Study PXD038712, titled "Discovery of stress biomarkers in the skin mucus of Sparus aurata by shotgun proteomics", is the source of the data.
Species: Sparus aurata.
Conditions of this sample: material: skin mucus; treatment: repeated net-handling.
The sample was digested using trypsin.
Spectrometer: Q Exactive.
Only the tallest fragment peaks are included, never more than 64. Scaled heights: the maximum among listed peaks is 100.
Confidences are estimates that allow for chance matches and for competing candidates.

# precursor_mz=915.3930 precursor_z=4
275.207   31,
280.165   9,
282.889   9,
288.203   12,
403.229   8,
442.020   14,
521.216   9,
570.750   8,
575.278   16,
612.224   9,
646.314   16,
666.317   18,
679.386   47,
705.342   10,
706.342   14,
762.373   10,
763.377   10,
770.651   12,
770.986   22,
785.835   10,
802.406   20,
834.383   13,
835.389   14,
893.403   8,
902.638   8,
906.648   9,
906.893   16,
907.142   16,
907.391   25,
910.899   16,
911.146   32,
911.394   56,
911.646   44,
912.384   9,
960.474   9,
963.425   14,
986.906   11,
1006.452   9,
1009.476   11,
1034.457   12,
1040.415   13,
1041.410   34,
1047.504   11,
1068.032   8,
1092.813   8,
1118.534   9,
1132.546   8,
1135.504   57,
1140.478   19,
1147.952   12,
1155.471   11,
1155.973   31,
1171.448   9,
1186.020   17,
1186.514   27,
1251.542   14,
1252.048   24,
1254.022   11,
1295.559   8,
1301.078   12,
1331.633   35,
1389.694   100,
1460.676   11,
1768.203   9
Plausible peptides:
1) QQEEDNKGEVMTEEEVDHAEPVTAEEEEGDKK: 0.90
Modifications: none; Calculated mass: 3657.5748 Da; From protein: Trichohyalin-like (LOC115580185, A0A671TIU8); Residues: 889-920; Measured neutral mass: 3657.543 Da; Order not shown by the fragments: Q1-E9, T12-E14, E15-A19, P21-V22, E27-D30
Fragment ions: [(1135.504, "y(10)"), (911.394, "b(8)-H2O"), (1331.633, "y(12)"), (1041.410, "b(9)-NH3"), (911.146, "prec-NH3 4+"), (275.207, "y(2)"), (1155.973, "b(20)-NH3 2+"), (1186.514, "y(21) 2+ iso1"), (1252.048, "y(22) 2+ iso1"), (1140.478, "b(10)-NH3"), (666.317, "y(12) 2+"), (1186.020, "y(21) 2+"), (910.899, "prec-H2O 4+"), (963.425, "y(8)"), (835.389, "y(7) iso1"), (1251.542, "y(22) 2+"), (1040.415, "b(9)-H2O"), (834.383, "y(7)"), (1301.078, "y(23) 2+"), (1034.457, "y(9)"), (1254.022, "b(22)-NH3 2+"), (1155.471, "b(20)-H2O 2+"), (986.906, "b(17)-H2O 2+"), (1460.676, "y(13)"), (705.342, "y(6)"), (521.216, "b(9)-NH3 2+"), (612.224, "b(5)-H2O"), (1006.452, "y(18) 2+"), (570.750, "b(10)-NH3 2+")]